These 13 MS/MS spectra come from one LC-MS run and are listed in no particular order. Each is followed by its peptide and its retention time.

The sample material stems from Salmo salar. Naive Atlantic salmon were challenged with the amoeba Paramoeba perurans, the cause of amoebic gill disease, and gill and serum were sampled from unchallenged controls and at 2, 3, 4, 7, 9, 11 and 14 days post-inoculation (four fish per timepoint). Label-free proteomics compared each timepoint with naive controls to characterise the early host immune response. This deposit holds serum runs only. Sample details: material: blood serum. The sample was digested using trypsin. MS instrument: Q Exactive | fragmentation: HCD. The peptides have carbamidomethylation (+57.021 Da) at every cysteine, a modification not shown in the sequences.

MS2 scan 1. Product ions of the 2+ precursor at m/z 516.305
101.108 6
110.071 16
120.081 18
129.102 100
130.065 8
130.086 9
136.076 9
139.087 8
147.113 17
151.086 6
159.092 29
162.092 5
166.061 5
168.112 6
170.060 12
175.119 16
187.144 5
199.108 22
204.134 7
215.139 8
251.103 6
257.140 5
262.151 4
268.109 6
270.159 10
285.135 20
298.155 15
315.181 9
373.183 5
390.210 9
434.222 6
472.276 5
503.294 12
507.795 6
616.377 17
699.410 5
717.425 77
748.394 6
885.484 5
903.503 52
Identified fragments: 175.119 (y1) | 262.151 (y2) | 390.210 (y3) | 503.294 (y4) | 616.377 (y5) | 717.425 (y6) | 903.503 (y7) | 315.181 (b2) | 373.183 (y3-NH3) | 699.410 (y6-H2O) | 298.155 (b2-NH3) | 101.108 (a1) | 507.795 (parent-NH3++) | 187.144 (TL-CO internal) | 215.139 (TL internal) | 159.092 (W immonium)
ID: KWTLIQSR
Confidence: high, 99%
Eluted at 23.2 min

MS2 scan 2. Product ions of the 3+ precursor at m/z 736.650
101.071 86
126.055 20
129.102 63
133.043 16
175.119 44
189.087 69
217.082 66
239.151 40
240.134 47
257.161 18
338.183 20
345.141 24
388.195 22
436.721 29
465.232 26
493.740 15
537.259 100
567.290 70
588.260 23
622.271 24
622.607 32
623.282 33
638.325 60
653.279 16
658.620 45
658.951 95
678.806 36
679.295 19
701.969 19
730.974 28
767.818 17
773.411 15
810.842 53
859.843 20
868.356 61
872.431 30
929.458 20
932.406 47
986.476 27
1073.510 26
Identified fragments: 175.119 (y1) | 338.183 (y2) | 567.290 (y4) | 638.325 (y5) | 388.195 (y6++) | 872.431 (y7) | 436.721 (y7++) | 929.458 (y8) | 465.232 (y8++) | 986.476 (y9) | 493.740 (y9++) | 1073.510 (y10) | 537.259 (y10++) | 623.282 (y12++) | 810.842 (y15++) | 868.356 (y16++) | 932.406 (y17++) | 217.082 (b2) | 345.141 (b3) | 588.260 (b5) | 678.806 (y13-NH3++) | 859.843 (y16-NH3++) | 189.087 (a2) | 730.974 (parent-NH3+++) | 257.161 (QK internal) | 101.071 (Q immonium) | 133.043 (C(cam) immonium)
ID: SEQKDSCQGDSGGPHATQYR
Confidence: high, 99%
Eluted at 9.5 min

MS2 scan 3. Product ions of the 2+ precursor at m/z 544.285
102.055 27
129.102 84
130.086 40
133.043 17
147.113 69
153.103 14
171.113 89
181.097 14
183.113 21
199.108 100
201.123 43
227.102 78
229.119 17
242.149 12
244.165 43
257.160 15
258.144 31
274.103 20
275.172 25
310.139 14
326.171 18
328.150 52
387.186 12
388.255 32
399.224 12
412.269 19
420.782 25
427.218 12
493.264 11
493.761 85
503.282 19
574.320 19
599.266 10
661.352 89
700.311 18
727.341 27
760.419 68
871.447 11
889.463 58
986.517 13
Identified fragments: 147.113 (y1) | 275.172 (y2) | 388.255 (y3) | 503.282 (y4) | 574.320 (y5) | 661.352 (y6) | 760.419 (y7) | 889.463 (y8) | 986.517 (y9) | 493.761 (y9++) | 199.108 (b2) | 328.150 (b3) | 427.218 (b4) | 700.311 (b7) | 129.102 (y1-H2O) | 130.086 (y1-NH3) | 257.160 (y2-H2O) | 258.144 (y2-NH3) | 871.447 (y8-H2O) | 181.097 (b2-H2O) | 310.139 (b3-H2O) | 171.113 (a2) | 399.224 (a4) | 201.123 (EV-CO internal) | 227.102 (PE internal) | 229.119 (EV internal) | 242.149 (LQ internal) | 274.103 (SAD internal) | 326.171 (PEV internal) | 387.186 (EVSA internal) | 599.266 (PEVSAD internal) | 102.055 (E immonium)
ID: TPEVSADLQK
Confidence: high, 99%
Eluted at 18.7 min

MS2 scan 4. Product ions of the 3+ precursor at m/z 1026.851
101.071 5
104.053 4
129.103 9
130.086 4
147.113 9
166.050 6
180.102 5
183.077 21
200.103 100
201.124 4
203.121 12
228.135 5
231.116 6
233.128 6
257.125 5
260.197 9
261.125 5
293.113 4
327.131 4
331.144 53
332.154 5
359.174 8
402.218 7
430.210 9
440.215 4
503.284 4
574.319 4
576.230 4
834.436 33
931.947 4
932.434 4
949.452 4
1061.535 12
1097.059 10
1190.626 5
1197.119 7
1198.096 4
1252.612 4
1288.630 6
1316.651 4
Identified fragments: 147.113 (y1) | 260.197 (y2) | 503.284 (y4) | 574.319 (y5) | 834.436 (y7) | 949.452 (y8) | 1190.626 (y10) | 1061.535 (y18++) | 1097.059 (y19++) | 1197.119 (y21++) | 200.103 (b2) | 331.144 (b3) | 430.210 (b4) | 1288.630 (b12) | 129.103 (y1-H2O) | 130.086 (y1-NH3) | 932.434 (y8-NH3) | 1252.612 (y22-NH3++) | 1316.651 (y23-NH3++) | 183.077 (b2-NH3) | 402.218 (a4) | 201.124 (SL internal) | 203.121 (MV-CO internal) | 228.135 (VQ internal) | 231.116 (MV internal) | 233.128 (PY-CO internal) | 257.125 (QQ internal) | 261.125 (PY internal) | 359.174 (QMV internal) | 576.230 (PYAED internal) | 101.071 (Q immonium) | 104.053 (M immonium)
ID: AQMVQQSLAPYAEDLKDKLDPYAQDLK
Confidence: high, 99%
Eluted at 47.7 min

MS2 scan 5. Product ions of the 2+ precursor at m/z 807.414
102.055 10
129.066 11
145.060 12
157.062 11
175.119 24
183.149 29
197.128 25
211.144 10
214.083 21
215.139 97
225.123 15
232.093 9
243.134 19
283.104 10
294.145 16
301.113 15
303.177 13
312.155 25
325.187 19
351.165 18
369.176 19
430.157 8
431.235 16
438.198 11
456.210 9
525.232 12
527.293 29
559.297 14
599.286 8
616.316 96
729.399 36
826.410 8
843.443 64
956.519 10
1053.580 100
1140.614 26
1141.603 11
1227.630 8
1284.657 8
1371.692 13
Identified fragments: 175.119 (y1) | 303.177 (y2) | 431.235 (y3) | 559.297 (y4) | 616.316 (y5) | 729.399 (y6) | 843.443 (y7) | 956.519 (y8) | 1053.580 (y9) | 527.293 (y9++) | 1140.614 (y10) | 1284.657 (y12) | 1371.692 (y13) | 243.134 (b2) | 599.286 (y5-NH3) | 826.410 (y7-NH3) | 225.123 (b2-H2O) | 312.155 (b3-H2O) | 369.176 (b4-H2O) | 456.210 (b5-H2O) | 102.055 (a1) | 215.139 (a2) | 145.060 (SG internal) | 183.149 (PI-CO internal) | 211.144 (PI internal) | 214.083 (SGS-H2O internal) | 232.093 (SGS internal) | 325.187 (PIN internal)
ID: EISGSSPINLGQQQR
Confidence: high, 99%
Eluted at 27.1 min

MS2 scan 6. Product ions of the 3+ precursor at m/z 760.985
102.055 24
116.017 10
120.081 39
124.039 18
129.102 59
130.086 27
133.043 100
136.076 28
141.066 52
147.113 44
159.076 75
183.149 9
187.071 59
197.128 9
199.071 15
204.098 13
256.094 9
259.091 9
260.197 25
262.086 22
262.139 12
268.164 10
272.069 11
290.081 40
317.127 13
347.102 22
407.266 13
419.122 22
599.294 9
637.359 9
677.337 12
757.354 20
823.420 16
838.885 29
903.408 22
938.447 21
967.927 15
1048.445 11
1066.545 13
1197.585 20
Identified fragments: 147.113 (y1) | 260.197 (y2) | 407.266 (y3) | 637.359 (y5) | 823.420 (y7) | 938.447 (y8) | 1066.545 (y9) | 1197.585 (y10) | 599.294 (y10++) | 677.337 (y12++) | 757.354 (y13++) | 838.885 (y14++) | 903.408 (y15++) | 967.927 (y16++) | 187.071 (b2) | 347.102 (b3) | 129.102 (y1-H2O) | 130.086 (y1-NH3) | 159.076 (a2) | 259.091 (EE internal) | 262.086 (EC-CO internal) | 272.069 (EC-H2O internal) | 290.081 (EC internal) | 317.127 (CGV internal) | 419.122 (ECE internal) | 102.055 (E immonium) | 120.081 (F immonium) | 133.043 (C(cam) immonium) | 136.076 (Y immonium)
ID: GECEEYCGVMKDGETEFLK
Confidence: high, 99%
Eluted at 35.5 min

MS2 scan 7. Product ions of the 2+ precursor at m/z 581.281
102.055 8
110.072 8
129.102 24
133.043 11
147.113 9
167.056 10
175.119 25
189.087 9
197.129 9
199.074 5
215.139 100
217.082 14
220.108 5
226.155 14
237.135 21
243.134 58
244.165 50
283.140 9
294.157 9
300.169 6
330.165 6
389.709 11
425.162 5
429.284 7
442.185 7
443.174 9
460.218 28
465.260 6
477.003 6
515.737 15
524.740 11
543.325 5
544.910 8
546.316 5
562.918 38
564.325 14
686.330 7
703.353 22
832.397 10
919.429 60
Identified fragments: 147.113 (y1) | 244.165 (y2) | 429.284 (y4) | 543.325 (y5) | 703.353 (y6) | 832.397 (y7) | 919.429 (y8) | 460.218 (y8++) | 524.740 (y9++) | 243.134 (b2) | 330.165 (b3) | 129.102 (y1-H2O) | 226.155 (y2-H2O) | 686.330 (y6-NH3) | 515.737 (y9-H2O++) | 215.139 (a2) | 189.087 (ES-CO internal) | 217.082 (ES internal) | 300.169 (NGK internal) | 102.055 (E immonium) | 133.043 (C(cam) immonium)
ID: LESECNGKPK
Confidence: high, 99%
Eluted at 3.5 min

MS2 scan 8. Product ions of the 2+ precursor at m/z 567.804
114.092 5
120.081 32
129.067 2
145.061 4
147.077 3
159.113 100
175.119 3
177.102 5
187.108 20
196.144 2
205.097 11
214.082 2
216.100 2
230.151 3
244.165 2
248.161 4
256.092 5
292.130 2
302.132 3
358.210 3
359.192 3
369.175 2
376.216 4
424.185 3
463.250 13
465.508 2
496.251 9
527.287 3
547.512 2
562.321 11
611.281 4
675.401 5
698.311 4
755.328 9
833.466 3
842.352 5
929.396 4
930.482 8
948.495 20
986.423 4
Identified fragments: 248.161 (y2) | 376.216 (y3) | 463.250 (y4) | 562.321 (y5) | 675.401 (y6) | 833.466 (y8) | 948.495 (y9) | 187.108 (b2) | 302.132 (b3) | 230.151 (y2-H2O) | 358.210 (y3-H2O) | 359.192 (y3-NH3) | 930.482 (y9-H2O) | 159.113 (a2)
ID: SVDGTIVSQTK
Confidence: high, 99%
Further peaks fit a co-eluting peptide: FGSSGSDSSFR [z=2] - 175.119 (y1) | 205.097 (b2) | 292.130 (b3) | 496.251 (y4) | 611.281 (y5) | 698.311 (y6) | 755.328 (y7) | 929.396 (y9)
Eluted at 17.9 min

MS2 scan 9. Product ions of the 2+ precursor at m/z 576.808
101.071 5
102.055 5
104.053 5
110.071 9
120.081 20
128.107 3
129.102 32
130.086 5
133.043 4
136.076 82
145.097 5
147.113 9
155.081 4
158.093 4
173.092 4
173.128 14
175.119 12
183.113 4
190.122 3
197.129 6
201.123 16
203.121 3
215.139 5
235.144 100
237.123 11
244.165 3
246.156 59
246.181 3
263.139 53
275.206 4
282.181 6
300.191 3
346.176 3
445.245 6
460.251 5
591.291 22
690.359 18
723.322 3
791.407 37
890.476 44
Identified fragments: 175.119 (y1) | 246.156 (y2) | 460.251 (y4) | 591.291 (y5) | 690.359 (y6) | 791.407 (y7) | 890.476 (y8) | 263.139 (b2) | 158.093 (y1-NH3) | 445.245 (b4-H2O) | 235.144 (a2) | 173.128 (VT-CO internal) | 183.113 (VT-H2O internal) | 201.123 (VT internal) | 282.181 (VVT-H2O internal) | 300.191 (VVT internal) | 104.053 (M immonium) | 136.076 (Y immonium)
ID: YVVTVMVDAR
Confidence: high, 99%
Eluted at 32.3 min

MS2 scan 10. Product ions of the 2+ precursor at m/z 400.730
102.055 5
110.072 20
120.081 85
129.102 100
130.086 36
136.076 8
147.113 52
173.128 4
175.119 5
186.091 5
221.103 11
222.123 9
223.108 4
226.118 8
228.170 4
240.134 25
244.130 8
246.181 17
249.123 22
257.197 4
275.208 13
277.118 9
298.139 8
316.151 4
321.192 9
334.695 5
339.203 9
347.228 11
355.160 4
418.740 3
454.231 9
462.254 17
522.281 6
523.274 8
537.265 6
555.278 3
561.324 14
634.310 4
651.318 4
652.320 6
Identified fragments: 147.113 (y1) | 246.181 (y2) | 347.228 (y3) | 462.254 (y4) | 561.324 (y5) | 240.134 (b2) | 339.203 (b3) | 454.231 (b4) | 555.278 (b5) | 129.102 (y1-H2O) | 130.086 (y1-NH3) | 228.170 (y2-H2O) | 222.123 (b2-H2O) | 223.108 (b2-NH3) | 321.192 (b3-H2O) | 537.265 (b5-H2O) | 298.139 (VDT-H2O internal) | 316.151 (VDT internal)
ID: (-17.03)-QKVDTVK
Confidence: high, 99%
Eluted at 9.9 min

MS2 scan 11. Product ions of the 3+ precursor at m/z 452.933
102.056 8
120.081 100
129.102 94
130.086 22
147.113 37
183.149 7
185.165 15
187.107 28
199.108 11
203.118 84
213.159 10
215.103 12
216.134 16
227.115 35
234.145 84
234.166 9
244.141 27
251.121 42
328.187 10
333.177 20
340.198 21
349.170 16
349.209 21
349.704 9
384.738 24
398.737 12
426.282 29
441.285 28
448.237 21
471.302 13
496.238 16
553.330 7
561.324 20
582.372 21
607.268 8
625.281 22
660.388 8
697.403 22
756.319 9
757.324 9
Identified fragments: 147.113 (y1) | 234.145 (y2) | 349.170 (y3) | 448.237 (y4) | 561.324 (y5) | 660.388 (y6) | 244.141 (b2) | 582.372 (b5) | 697.403 (b6) | 349.209 (b6++) | 398.737 (b7++) | 129.102 (y1-H2O) | 130.086 (y1-NH3) | 216.134 (y2-H2O) | 227.115 (b2-NH3) | 340.198 (b6-H2O++) | 553.330 (b10-H2O++) | 328.187 (DVL internal)
ID: SRPLKDVLVDSK
Confidence: high, 99%
Eluted at 19.1 min

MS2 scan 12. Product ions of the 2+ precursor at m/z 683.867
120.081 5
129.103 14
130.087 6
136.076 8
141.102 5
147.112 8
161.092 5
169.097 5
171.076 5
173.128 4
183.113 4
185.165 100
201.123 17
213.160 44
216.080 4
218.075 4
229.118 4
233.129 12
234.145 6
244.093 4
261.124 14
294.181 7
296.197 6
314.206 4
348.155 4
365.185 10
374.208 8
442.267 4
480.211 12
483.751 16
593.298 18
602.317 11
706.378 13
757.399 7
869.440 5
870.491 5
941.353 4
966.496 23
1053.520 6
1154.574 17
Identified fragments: 147.112 (y1) | 234.145 (y2) | 365.185 (y3) | 480.211 (y4) | 593.298 (y5) | 706.378 (y6) | 869.440 (y7) | 966.496 (y8) | 483.751 (y8++) | 1053.520 (y9) | 1154.574 (y10) | 213.160 (b2) | 314.206 (b3) | 129.103 (y1-H2O) | 130.087 (y1-NH3) | 348.155 (y3-NH3) | 296.197 (b3-H2O) | 185.165 (a2) | 173.128 (VT-CO internal) | 183.113 (VT-H2O internal) | 201.123 (VT internal) | 229.118 (ID internal) | 233.129 (PY-CO internal) | 261.124 (PY internal) | 374.208 (PYI internal) | 602.317 (PYIID internal) | 136.076 (Y immonium)
ID: IVTSPYIIDMSK
Confidence: high, 99%
Eluted at 37.5 min

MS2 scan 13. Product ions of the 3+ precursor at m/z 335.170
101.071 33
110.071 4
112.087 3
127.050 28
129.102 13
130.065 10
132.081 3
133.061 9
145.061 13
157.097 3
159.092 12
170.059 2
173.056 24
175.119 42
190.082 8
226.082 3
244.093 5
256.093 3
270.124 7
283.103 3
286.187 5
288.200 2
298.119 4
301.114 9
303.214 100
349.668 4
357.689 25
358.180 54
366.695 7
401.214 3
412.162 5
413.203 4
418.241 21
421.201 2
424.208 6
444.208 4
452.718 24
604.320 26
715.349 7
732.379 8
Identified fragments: 175.119 (y1) | 303.214 (y2) | 418.241 (y3) | 604.320 (y4) | 732.379 (y5) | 366.695 (y5++) | 424.208 (y6++) | 452.718 (y7++) | 157.097 (b2) | 286.187 (y2-NH3) | 401.214 (y3-NH3) | 715.349 (y5-NH3) | 357.689 (y5-H2O++) | 358.180 (y5-NH3++) | 444.208 (y7-NH3++) | 129.102 (a2) | 145.061 (GD-CO internal) | 173.056 (GD internal) | 244.093 (DQ internal) | 301.114 (GDQ internal) | 101.071 (Q immonium) | 112.087 (R-NH3 immonium) | 159.092 (W immonium)
ID: VGDQWDKR
Confidence: high, 99%
Eluted at 12.6 min